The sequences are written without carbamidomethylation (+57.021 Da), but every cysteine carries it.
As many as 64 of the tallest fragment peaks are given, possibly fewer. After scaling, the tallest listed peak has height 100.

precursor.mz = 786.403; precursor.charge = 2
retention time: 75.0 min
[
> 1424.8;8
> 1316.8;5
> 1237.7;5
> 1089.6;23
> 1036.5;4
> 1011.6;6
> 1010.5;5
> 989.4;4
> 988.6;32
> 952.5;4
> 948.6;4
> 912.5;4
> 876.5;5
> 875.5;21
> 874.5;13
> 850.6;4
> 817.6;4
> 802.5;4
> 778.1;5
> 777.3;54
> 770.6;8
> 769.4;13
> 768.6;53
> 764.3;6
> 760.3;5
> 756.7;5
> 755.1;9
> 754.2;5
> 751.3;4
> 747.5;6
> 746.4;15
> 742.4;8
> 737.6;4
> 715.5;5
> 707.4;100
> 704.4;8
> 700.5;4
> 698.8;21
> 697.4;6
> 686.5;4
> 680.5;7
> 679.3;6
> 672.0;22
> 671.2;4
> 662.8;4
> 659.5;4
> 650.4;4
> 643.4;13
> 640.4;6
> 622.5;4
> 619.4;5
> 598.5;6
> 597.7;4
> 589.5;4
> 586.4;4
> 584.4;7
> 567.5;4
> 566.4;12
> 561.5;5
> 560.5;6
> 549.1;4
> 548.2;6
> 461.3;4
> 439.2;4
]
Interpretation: GTPNLTNGLDQLNSK
Confidence: 99%
Bonds covered: 9 of 14
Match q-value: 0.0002
Source protein: Uncharacterized protein YhgE (yhgE, P32399)
Neutral mass: 1570.791 Da
Stretches of unproven order: G1-T2, N4-L5, L12-K15
Identified fragments: 461.3: y4, 589.5: y5, 704.4: y6, 817.6: y7, 874.5: y8, 988.6: y9, 1089.6: y10, 1316.8: y12, 707.4: y13 2+, 584.4: b6, 566.4: b6-H2O, 680.5: b7-H2O, 850.6: b9-H2O, 777.3: parent-H2O 2+, 989.4: y9 M+1

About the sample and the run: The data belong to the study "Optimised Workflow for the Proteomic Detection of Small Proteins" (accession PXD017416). Taxon: Bacillus subtilis subsp. subtilis str. 168. Sample conditions: strain: 168 trp+; material: cells; extract: trypsin digest; method: LTQ Orbitrap Elite, CID. Peptides were generated by digestion with trypsin. Fragmentation type: CID. MS2 resolution: low (0.5 m/z tolerance).